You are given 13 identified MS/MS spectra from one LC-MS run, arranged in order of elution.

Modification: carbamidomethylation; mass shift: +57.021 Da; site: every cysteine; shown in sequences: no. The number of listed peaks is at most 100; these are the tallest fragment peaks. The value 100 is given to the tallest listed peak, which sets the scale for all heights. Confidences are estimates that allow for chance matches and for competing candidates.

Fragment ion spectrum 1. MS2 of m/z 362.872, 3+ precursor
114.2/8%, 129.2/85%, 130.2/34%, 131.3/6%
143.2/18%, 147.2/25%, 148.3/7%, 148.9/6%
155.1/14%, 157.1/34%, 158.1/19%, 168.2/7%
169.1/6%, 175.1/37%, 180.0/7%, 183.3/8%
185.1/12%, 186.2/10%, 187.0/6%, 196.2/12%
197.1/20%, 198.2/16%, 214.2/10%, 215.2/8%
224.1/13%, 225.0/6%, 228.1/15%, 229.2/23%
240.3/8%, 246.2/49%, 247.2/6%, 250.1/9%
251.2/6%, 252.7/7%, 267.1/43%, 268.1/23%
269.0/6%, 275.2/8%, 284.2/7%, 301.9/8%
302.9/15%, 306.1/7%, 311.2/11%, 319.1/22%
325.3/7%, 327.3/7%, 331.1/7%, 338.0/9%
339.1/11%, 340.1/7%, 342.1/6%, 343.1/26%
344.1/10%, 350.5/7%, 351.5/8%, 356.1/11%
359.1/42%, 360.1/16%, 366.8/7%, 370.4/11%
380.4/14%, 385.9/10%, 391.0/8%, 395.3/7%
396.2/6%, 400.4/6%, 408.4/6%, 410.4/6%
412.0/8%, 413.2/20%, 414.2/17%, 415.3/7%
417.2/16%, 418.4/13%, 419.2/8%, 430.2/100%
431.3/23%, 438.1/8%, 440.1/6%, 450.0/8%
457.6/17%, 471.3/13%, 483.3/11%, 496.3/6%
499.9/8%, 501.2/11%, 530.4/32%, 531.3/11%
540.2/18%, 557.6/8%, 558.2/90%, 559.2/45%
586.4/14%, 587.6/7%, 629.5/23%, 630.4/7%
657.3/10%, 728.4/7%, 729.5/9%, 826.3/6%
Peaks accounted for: y4 (430.2); b6 (558.2); a1 (129.2); y2 (246.2); b6 13C (559.2); y3 (359.1); y1 (175.1); y1-H2O (157.1); b3 (343.1); y4 13C (431.3); b2-NH3 (197.1); y4-NH3 (413.2); b6-H2O (540.2); y2-H2O (228.1); y6 (586.4); b5 (501.2); b2 (214.2); b7 (657.3); b8 (728.4); y6 13C (587.6)
Peptide matches: {"RGEASGVALAR": "99%"}

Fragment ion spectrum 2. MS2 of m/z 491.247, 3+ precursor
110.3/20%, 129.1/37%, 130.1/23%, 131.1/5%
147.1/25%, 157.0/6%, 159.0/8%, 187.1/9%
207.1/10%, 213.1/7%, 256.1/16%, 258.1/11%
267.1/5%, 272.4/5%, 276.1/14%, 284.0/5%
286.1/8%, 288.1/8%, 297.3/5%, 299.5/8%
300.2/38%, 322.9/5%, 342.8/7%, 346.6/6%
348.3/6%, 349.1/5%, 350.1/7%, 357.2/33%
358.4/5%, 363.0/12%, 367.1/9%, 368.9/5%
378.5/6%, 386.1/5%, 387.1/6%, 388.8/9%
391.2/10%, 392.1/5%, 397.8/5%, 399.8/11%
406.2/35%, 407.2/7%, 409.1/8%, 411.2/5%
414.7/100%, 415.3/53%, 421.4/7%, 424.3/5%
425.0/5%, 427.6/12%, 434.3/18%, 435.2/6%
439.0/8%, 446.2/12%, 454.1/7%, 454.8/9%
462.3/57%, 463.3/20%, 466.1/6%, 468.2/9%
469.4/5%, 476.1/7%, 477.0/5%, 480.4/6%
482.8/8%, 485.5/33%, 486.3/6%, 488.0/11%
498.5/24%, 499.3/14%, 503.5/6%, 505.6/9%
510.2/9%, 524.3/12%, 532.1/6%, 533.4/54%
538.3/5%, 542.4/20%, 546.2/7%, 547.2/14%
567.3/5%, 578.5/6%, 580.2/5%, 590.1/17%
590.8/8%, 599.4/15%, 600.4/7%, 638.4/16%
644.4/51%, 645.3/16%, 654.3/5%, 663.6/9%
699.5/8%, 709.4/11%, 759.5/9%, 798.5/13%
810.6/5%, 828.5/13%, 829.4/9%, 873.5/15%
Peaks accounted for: b7 2+ (414.7); b4 (462.3); b10-H2O 2+ (533.4); y6 (644.4); b5 2+ (300.2); a1 or y1-H2O (129.1); parent-H2O 3+ (485.5); b6 2+ (357.2); y1 (147.1); b10 2+ (542.4); a4 (434.3); y6 13C (645.3); y8 (873.5); y2 (276.1); b7 (828.5); y7 (759.5); b12 2+ (663.6); b7 13C (829.4); y6 2+ (322.9)
Peptide matches: {"RSFAHNDPASLEK": "99%"}

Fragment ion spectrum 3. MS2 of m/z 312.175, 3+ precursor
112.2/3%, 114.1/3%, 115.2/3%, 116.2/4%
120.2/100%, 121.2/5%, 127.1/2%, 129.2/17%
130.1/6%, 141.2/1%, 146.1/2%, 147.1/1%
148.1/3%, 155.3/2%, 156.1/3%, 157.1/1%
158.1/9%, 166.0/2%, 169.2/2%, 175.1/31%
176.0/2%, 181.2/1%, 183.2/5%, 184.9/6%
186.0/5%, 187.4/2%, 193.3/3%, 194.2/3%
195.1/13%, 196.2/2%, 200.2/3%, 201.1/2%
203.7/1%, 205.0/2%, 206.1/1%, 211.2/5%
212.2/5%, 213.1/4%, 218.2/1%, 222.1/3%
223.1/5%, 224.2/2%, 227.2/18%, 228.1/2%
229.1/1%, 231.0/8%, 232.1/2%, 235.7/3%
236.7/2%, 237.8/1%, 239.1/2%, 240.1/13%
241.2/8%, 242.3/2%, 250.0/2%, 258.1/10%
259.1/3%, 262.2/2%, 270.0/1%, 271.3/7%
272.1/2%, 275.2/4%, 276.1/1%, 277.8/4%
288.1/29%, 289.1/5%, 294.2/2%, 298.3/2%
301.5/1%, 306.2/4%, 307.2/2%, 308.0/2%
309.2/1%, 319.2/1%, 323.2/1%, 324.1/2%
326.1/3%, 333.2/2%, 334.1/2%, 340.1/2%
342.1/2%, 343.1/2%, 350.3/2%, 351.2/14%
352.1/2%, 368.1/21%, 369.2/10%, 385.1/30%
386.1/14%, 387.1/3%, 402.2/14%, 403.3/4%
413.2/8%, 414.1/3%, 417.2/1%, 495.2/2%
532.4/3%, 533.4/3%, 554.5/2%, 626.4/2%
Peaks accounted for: immonium F (120.2); y1 (175.1); y3-NH3 (385.1); y2 (288.1); b3-H2O (368.1); y3 (402.2); b2-H2O (240.1); b2 (258.1); y1-NH3 (158.1); y3 13C (403.3)
Peptide matches: {"KEQFNLR": "99%"}

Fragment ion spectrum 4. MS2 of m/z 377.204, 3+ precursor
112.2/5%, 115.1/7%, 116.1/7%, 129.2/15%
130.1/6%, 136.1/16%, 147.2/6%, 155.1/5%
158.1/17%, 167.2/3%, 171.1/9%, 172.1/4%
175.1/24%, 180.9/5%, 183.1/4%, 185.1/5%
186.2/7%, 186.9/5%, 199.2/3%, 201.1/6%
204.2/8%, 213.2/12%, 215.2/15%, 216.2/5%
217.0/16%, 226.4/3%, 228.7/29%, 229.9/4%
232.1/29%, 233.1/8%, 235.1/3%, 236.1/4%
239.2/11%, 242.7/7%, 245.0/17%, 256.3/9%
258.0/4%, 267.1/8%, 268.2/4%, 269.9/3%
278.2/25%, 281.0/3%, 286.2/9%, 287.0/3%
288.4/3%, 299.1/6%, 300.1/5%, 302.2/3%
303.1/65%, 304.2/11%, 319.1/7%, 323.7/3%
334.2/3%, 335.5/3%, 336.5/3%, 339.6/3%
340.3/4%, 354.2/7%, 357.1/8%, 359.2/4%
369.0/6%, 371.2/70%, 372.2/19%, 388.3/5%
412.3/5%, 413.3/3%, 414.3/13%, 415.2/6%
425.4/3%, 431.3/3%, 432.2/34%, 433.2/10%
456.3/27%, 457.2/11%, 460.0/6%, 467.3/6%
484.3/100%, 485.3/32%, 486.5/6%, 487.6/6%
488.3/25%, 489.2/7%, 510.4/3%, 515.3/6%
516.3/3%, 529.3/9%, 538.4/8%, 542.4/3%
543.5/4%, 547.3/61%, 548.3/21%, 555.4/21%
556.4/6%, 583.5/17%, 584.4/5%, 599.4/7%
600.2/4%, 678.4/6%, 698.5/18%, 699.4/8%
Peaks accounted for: b4 (484.3); b3 (371.2); y3 (303.1); y5 (547.3); y4 (432.2); b4 13C (485.3); y2 (232.1); y1 (175.1); y5 13C (548.3); b3 13C (372.2); b6 (698.5); b5 (583.5); b7 2+ or y4-H2O (414.3); y4 13C (433.2); y3-NH3 (286.2); y5-H2O (529.3); b2 (256.3); b6 13C (699.4); b5 13C (584.4)
Peptide matches: {"VRDLVDEAGR": "99%"}

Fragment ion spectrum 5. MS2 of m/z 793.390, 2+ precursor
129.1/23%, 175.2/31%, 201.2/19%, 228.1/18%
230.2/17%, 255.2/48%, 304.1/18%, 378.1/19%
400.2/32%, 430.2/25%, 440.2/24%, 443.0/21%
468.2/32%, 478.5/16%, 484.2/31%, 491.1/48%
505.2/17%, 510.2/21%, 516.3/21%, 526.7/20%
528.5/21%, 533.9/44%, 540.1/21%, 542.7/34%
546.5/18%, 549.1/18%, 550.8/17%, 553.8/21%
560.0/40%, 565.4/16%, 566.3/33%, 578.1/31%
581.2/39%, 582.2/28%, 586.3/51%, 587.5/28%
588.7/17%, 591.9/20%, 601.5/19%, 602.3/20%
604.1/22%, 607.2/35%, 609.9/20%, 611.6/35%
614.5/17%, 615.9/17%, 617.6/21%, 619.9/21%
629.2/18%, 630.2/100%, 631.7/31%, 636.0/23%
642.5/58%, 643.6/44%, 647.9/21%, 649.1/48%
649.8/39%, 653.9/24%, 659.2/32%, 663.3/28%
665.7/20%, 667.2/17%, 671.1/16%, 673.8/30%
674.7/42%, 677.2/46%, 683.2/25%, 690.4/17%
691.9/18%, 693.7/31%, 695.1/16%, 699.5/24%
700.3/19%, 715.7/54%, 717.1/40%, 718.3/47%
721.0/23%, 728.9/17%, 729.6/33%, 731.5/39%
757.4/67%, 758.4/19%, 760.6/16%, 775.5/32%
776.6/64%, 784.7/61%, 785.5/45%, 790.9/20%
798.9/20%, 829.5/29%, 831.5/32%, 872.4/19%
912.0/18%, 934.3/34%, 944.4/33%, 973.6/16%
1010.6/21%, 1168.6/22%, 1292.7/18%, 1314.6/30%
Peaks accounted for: y7 (757.4); parent-H2O 2+ (784.7); y6 (642.5); y12 2+ (715.7); b4 (586.3); b7 (944.4); y4 (484.2); y1 (175.2); b11 (1314.6); b6 (829.5); b3-NH3 (440.2); a1 (129.1); y8 (872.4); y7 13C (758.4); y11 (1292.7); y10 2+ (565.4)
Peptide matches: {"RHYEQDDASVLPR": "99%"}

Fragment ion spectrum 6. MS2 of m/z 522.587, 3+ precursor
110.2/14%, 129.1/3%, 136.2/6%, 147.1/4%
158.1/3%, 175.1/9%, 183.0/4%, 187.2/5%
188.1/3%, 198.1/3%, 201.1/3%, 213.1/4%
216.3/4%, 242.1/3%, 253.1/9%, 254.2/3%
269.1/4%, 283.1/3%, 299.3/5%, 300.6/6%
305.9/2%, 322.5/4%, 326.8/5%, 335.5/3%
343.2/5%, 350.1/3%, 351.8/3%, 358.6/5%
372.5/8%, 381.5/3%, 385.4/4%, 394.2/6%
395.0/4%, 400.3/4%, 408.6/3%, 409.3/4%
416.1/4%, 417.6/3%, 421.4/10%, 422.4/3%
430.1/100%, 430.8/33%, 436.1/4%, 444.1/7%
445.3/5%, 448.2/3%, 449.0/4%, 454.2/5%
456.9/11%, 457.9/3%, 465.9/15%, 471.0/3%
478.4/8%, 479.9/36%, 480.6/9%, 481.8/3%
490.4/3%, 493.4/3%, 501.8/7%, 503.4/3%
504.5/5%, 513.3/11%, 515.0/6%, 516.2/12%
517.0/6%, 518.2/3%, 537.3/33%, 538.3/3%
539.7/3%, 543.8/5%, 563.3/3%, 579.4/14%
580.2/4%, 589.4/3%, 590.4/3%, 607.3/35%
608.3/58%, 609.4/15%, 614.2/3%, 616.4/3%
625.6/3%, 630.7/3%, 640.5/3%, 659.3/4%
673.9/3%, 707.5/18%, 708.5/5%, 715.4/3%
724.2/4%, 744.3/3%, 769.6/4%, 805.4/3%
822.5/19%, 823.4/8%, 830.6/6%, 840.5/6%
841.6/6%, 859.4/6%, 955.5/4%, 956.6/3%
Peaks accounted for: b7 2+ (430.1); y6 (608.3); b8 2+ (479.9); b5 (607.3); y5 (537.3); y8 (822.5); y7 (707.5); y6 13C (609.4); b11 2+ or a5 (579.4); immonium H (110.2); b7-H2O 2+ (421.4); y1 (175.1); y8 13C (823.4); b4 (444.1); immonium Y (136.2); b7 (859.4); b3 (343.2); y7 13C (708.5); y3 (409.3); b6 (744.3); y5 13C (538.3)
Peptide matches: {"RGETYHDVAGASFR": "99%"}

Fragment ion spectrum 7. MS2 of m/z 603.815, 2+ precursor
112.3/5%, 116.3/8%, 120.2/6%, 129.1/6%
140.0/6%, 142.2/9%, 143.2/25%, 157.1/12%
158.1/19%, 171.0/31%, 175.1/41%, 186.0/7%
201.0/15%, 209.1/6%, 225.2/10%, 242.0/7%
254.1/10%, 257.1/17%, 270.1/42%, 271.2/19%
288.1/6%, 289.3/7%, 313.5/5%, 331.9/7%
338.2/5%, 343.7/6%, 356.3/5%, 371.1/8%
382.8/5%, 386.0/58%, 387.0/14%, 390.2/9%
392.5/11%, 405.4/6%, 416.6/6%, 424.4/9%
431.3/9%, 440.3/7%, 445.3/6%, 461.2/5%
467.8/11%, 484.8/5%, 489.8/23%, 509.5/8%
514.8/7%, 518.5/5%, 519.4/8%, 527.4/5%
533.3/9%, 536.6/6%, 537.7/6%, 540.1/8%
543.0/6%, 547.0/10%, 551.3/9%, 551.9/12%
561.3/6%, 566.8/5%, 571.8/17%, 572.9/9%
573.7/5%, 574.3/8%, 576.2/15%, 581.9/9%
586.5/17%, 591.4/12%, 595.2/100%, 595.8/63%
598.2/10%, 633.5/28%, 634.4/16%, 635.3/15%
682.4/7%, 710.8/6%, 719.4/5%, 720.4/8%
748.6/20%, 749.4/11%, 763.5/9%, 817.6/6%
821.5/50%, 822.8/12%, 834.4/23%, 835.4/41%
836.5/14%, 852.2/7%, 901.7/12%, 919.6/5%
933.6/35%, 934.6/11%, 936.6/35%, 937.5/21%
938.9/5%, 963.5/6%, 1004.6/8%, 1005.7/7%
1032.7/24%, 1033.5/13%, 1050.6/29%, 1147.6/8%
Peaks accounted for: parent-H2O 2+ (595.2); y7 (821.5); y1 (175.1); b8 (933.6); y8 (936.6); y9 (1050.6); b7 (834.4); y8 13C (937.5); y1-NH3 (158.1); b2 (271.2); y5 (591.4); b8 13C (934.6); b6 (763.5); y6 (720.4); a9 (1004.6); y5-NH3 (574.3); immonium F (120.2); y8-NH3 (919.6); y3-NH3 (356.3)
Peptide matches: {"RNDTEFAVVR": "99%"}

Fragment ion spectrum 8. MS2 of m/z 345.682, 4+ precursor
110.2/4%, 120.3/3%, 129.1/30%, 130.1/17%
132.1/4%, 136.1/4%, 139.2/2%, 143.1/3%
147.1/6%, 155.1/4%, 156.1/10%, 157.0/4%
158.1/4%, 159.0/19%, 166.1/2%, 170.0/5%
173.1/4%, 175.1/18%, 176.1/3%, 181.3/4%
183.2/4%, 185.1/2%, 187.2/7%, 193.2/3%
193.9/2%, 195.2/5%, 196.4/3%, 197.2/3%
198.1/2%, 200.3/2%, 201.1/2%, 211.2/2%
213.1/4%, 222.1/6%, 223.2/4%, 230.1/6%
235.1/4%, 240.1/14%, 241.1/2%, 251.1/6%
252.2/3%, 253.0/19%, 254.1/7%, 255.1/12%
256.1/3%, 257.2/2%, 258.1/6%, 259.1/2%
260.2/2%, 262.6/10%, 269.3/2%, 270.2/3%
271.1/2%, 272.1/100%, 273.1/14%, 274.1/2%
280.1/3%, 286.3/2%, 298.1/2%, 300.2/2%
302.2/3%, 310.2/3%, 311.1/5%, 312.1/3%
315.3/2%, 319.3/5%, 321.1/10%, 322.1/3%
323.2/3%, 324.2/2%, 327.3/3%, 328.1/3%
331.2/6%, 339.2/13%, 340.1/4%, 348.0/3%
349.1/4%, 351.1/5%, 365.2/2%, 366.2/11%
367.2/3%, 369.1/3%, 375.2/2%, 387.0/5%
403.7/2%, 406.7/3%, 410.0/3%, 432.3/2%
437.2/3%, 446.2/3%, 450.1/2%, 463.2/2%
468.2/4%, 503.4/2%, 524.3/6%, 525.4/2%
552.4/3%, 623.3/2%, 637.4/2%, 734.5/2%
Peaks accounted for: y2 (272.1); immonium W (159.0); y1 (175.1); b2-H2O (240.1); b3-H2O (339.2); y2-NH3 (255.1); y4 2+ (262.6); b2 (258.1); y4 (524.3); y4 13C (525.4)
Peptide matches: {"EKVEAWIHDPR": "99%"}

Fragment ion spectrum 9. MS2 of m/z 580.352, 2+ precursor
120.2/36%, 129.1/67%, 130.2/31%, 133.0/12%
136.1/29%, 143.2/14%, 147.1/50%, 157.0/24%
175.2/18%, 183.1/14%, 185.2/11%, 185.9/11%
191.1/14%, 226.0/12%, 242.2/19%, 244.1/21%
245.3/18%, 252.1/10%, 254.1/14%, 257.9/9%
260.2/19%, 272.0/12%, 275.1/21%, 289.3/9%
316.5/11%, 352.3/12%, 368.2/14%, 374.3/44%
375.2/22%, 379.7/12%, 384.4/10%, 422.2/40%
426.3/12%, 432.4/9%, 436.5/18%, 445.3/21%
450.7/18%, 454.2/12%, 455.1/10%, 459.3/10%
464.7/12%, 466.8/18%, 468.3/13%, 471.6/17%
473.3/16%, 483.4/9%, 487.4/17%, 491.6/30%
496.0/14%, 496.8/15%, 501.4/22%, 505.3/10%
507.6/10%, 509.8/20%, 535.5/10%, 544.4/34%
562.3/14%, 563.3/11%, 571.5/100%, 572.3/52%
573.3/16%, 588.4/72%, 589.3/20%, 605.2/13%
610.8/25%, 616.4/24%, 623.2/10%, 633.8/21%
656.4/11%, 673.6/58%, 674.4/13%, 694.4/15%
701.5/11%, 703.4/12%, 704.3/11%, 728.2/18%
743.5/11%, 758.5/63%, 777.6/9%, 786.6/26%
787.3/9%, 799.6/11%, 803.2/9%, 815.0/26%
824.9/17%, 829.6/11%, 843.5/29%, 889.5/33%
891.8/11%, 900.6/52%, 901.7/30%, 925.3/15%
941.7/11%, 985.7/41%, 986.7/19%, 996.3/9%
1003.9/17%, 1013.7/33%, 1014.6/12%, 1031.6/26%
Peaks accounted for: parent-H2O 2+ (571.5); a1 (129.1); b7 (673.6); b10 (900.6); y1 (147.1); y4 (374.3); b9 2+ (422.2); immonium F (120.2); y6 (544.4); b11 (1013.7); b10 13C (901.7); b9 (843.5); b8 (786.6); b6 (616.4); y2 (260.2); y2-H2O (242.2); y5 (487.4); b7 13C (674.4); b11 13C (1014.6); b7-NH3 (656.4); b4 (432.4)
Peptide matches: {"RAFGALGIGGLK": "99%"}

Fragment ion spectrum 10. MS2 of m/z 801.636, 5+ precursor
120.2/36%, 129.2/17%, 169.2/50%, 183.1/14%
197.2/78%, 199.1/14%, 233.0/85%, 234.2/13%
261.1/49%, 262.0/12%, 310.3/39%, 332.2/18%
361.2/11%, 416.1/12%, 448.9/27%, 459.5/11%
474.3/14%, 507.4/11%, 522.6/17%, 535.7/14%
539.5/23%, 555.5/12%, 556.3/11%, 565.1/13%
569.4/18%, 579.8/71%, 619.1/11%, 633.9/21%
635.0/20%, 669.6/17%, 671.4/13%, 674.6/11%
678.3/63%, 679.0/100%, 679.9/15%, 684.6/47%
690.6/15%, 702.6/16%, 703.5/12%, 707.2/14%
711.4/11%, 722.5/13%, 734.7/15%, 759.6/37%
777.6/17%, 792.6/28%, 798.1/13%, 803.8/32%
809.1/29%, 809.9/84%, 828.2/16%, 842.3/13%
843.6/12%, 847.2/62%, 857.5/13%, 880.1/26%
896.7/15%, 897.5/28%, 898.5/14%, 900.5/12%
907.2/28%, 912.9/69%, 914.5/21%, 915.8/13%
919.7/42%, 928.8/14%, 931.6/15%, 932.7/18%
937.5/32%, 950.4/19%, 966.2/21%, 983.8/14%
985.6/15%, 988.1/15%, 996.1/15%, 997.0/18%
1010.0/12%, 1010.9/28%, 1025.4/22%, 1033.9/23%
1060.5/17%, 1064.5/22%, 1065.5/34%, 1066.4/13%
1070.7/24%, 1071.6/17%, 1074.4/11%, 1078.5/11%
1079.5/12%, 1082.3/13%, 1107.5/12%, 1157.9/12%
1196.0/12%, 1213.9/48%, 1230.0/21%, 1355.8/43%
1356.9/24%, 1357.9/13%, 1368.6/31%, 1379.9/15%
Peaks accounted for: b11 2+ or y10 2+ (579.8); y23 3+ (847.2); b2 (261.1); b13 2+ (684.6); y12 (1355.8); y7 (759.6); immonium F (120.2); y12 13C (1356.9); b3 (332.2); y1-H2O (129.2); b10 (1060.5); y6 or b7 (702.6); y18 2+ (996.1); b9 (931.6); y8 (896.7); y4 (474.3); y10 or b11 (1157.9); y5-H2O (555.5)
Peptide matches: {"IFAGVDVTKEPIPVLPTVHYNMGGIPTNFHGEVLTLK": "99%"}

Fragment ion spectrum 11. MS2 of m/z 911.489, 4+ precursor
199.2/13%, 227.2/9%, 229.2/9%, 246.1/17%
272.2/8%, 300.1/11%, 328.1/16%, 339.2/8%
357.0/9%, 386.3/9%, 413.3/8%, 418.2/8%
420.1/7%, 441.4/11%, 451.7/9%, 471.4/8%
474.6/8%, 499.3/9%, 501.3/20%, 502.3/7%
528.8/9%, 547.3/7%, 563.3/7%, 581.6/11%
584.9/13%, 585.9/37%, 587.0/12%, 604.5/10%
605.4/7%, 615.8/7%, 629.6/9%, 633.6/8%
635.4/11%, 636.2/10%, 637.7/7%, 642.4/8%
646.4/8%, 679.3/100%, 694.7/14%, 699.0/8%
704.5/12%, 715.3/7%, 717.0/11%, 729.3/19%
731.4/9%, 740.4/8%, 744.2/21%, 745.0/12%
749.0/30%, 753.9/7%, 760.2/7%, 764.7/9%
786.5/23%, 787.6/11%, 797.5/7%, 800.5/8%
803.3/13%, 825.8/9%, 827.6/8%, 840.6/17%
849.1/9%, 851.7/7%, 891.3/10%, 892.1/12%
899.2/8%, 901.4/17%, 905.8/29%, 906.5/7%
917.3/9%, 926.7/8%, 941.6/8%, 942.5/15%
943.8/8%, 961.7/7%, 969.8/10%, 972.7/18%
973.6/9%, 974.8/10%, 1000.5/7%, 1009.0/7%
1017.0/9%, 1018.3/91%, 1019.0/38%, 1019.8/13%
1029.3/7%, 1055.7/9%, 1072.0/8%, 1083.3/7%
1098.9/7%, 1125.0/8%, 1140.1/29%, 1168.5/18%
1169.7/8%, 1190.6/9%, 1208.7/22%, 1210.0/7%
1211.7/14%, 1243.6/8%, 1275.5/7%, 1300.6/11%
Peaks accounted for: y19 3+ (679.3); y19 2+ (1018.3); y17 2+ (905.8); y11 (1208.7); b10 (1168.5); y25 3+ (901.4); b8 (942.5); b10 2+ (584.9); a2 (199.2); y14 2+ (704.5); y20 3+ (717.0); y18 2+ (969.8); b9 (1055.7); b2 (227.2); y16 2+ (849.1); y11-H2O (1190.6); y3 (418.2); b11 2+ (633.6); y5 (646.4); b12 2+ (699.0); y19-H2O 2+ (1009.0); y4 (547.3)
Peptide matches: {"LLPTTRPYLLPMVLPQLCEGAAPSGAHIVEWGR": "99%"}

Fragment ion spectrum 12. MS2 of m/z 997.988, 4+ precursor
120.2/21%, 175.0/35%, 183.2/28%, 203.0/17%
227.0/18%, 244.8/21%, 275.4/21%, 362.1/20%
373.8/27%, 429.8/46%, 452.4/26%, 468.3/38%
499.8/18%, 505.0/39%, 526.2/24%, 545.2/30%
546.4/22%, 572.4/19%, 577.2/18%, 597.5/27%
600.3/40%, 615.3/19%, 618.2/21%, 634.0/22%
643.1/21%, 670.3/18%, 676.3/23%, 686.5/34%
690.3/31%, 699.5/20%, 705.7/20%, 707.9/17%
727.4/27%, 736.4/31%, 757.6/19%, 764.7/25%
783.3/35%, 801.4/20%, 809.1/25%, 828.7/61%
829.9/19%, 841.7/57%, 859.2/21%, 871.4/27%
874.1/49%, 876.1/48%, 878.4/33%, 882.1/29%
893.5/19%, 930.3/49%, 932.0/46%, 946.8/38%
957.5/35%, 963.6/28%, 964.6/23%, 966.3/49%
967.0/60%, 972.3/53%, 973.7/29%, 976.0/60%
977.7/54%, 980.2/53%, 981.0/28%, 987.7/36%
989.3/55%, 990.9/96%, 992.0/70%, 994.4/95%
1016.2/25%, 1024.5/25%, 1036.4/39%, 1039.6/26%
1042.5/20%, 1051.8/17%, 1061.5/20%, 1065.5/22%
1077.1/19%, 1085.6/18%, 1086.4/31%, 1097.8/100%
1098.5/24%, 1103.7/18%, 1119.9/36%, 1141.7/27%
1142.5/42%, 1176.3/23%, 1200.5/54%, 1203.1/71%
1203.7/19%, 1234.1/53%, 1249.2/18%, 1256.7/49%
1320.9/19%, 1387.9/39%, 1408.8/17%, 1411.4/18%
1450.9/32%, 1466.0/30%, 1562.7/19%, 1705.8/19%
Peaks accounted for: y19 2+ (1097.8); y21 2+ (1203.1); b18 2+ (980.2); y8 (972.3); y15 2+ (874.1); y12 (1387.9); y6 2+ (373.8); y18 2+ (1016.2); y23 3+ or y7 (859.2); immonium F (120.2)
Peptide matches: {"SGPDPEQFILDQSGNPLYVANEDDSQVTILDIEKNK": "90%"}

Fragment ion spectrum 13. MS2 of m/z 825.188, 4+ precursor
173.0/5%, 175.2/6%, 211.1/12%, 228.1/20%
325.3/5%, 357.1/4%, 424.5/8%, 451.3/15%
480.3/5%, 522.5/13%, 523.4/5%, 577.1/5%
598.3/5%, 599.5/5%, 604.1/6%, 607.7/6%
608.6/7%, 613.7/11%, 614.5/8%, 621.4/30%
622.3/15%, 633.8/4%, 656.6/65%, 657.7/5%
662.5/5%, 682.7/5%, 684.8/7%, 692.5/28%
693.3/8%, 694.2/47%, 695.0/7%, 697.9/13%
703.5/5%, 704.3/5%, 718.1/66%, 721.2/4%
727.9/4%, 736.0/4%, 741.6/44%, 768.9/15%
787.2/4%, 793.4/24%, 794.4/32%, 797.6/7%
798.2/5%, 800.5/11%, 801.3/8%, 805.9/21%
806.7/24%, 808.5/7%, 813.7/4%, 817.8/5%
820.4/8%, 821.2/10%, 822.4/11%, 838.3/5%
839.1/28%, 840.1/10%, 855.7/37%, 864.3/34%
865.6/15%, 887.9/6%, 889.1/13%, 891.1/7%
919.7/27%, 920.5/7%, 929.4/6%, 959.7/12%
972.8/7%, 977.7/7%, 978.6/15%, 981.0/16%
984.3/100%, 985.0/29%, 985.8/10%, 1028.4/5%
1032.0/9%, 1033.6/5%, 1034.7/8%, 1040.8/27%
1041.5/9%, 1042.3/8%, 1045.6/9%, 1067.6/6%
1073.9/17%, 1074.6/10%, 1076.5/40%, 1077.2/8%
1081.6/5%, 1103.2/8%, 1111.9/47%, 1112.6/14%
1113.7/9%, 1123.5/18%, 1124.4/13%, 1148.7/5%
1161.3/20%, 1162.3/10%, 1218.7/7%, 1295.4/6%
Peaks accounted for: b19 2+ (984.3); b21 3+ (718.1); b19 3+ (656.6); b22 2+ (1111.9); b20 3+ (694.2); b22 3+ or b15 2+ (741.6); y10 or b21 2+ (1076.5); b17 2+ (855.7); y8 (864.3); y5 (621.4); y6 (692.5); b18 2+ (919.7); b20 2+ (1040.8); y7 (793.4); b16 2+ (805.9); b23 2+ (1161.3); a3 (228.1); y5 13C (622.3); y3 (451.3); y4 (522.5); b14 2+ (697.9); b18 3+ (613.7); y9 (977.7); y12 (1218.7); y1 (175.2); b9 (929.4); y4 13C (523.4); b11 2+ (598.3); b12 2+ (633.8)
Peptide matches: {"AALADARPYHEAGASEVQELAAVLATAVAYLR": "99%"}

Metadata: Species: Methylorubrum extorquens PA1. Conditions of this sample: strain: PA1; material: bacterial cells. Digestion was done with trypsin. Mass spectrometer: Orbitrap Fusion. Fragmentation method: HCD. Expect fragment mass errors of up to 0.5 m/z.